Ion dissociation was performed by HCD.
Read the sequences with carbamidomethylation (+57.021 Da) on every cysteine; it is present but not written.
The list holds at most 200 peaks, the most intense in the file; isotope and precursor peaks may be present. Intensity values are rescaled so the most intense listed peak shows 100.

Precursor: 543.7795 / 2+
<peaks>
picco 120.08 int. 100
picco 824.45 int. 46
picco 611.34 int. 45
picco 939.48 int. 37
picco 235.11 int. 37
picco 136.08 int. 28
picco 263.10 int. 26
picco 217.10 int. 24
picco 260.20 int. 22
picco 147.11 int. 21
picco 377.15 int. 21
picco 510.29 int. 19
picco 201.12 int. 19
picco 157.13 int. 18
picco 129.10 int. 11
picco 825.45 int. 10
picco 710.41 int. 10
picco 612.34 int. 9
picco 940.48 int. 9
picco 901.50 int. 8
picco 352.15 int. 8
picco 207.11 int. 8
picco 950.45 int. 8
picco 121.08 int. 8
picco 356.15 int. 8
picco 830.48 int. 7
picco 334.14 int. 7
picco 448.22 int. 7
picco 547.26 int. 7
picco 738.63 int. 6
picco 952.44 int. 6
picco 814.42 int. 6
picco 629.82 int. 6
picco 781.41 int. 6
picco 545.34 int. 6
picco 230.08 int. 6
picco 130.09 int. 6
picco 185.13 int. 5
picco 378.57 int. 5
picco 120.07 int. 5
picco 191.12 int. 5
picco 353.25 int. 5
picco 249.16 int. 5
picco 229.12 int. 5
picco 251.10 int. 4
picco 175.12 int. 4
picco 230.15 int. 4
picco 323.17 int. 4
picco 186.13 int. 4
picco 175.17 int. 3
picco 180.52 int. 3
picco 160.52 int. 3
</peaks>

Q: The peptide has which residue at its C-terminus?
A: K, lysine.

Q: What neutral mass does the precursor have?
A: Take the m/z, subtract 1.00728, multiply what remains by 2, and you get 1085.544 Da.

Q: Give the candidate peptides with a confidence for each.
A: FDNVTSYLK, 0.99

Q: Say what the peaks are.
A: immonium F (120.08); immonium F M+1 (121.08); y1-H2O (129.10); y1-NH3 (130.09); immonium Y (136.08); y1 (147.11); int(VT) (201.12); int(DN) (230.08); a2 (235.11); int(SY) (251.10); y2 (260.20); b2 (263.10); int(TSY-H2O) (334.14); int(TSY) (352.15); b3 (377.15); y4 (510.29); y5 (611.34); y5 M+1 (612.34); y6 (710.41); y7 (824.45); y7 M+1 (825.45); y8 (939.48); y8 M+1 (940.48)

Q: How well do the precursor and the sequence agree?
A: +4.7 ppm, based on a calculated m/z of 543.7769.

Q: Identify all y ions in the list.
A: y1, y2, y4, y5, y6, y7 and y8.